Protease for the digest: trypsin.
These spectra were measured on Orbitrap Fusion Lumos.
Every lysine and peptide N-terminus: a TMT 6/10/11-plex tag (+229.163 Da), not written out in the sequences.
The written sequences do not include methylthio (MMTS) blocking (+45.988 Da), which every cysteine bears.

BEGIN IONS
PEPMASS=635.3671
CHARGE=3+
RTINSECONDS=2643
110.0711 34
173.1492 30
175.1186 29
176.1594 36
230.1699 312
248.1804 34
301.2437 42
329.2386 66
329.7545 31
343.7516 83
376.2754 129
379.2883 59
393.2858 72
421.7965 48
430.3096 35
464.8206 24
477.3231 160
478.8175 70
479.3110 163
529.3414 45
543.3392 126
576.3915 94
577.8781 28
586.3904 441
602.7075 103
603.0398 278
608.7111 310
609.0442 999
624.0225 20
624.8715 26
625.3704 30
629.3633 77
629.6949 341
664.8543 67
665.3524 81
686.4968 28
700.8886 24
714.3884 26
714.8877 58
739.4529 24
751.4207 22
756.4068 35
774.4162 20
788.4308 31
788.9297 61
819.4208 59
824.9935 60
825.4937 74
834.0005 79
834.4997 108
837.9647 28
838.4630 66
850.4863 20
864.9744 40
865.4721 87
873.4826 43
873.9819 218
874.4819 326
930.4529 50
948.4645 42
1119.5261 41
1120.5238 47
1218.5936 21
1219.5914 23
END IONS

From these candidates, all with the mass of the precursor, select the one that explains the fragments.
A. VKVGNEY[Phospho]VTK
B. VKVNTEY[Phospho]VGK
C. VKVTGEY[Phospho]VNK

Option A, VKVGNEY[Phospho]VTK.

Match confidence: very strong
Interpreted peaks: 230.1699: tag ion | 301.2437: a1 | 329.2386: b1 | 343.7516: b2++ | 376.2754: y1 | 393.2858: b3++ | 421.7965: b4++ | 477.3231: y2 | 478.8175: b5++ | 543.3392: b6++ | 576.3915: y3 | 602.7075: prec-H3PO4+++ | 629.3633: prec-H2O+++ | 629.6949: prec-NH3+++ | 664.8543: b7++ | 665.3524: b7++ isotope | 686.4968: b2 | 714.3884: b8++ | 788.4308: y9++ | 819.4208: y4 | 930.4529: y5-H2O | 948.4645: y5 | 1119.5261: y7 | 1120.5238: y7 isotope | 1218.5936: y8 | 1219.5914: y8 isotope